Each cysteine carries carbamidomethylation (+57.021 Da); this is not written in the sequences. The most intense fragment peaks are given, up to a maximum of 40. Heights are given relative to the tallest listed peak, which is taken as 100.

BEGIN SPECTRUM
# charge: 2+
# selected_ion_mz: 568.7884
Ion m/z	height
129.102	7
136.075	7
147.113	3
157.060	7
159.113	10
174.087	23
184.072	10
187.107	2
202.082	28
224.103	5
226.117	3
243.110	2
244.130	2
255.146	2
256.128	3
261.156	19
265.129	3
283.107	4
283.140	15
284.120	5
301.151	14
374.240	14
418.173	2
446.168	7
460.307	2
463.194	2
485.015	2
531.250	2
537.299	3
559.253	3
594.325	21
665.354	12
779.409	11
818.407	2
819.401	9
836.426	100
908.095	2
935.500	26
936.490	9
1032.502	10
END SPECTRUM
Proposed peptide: NSVGNAGYLNK (confidence 99%)
Calculated mass: 1135.5622 Da; Precursor error: +0.1 ppm; Share of listed intensity explained: 80%; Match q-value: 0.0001; Measured neutral mass: 1135.562 Da
Identified fragments:
129.102  y1-18
136.075  Y immonium
147.113  y1
159.113  SV-28 internal
174.087  a2
184.072  b2-18
187.107  SV internal
202.082  b2
243.110  GNA internal
244.130  y2-17
261.156  y2
283.140  b3-18
284.120  b3-17
301.151  b3
374.240  y3
537.299  y4
594.325  y5
779.409  y7
819.401  y8-17
836.426  y8
935.500  y9

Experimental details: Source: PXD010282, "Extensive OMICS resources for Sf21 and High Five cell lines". The study covers Spodoptera frugiperda and Trichoplusia ni. For digestion, trypsin was used. Where isotope peaks gave a fragment's charge, it was converted to its singly charged m/z.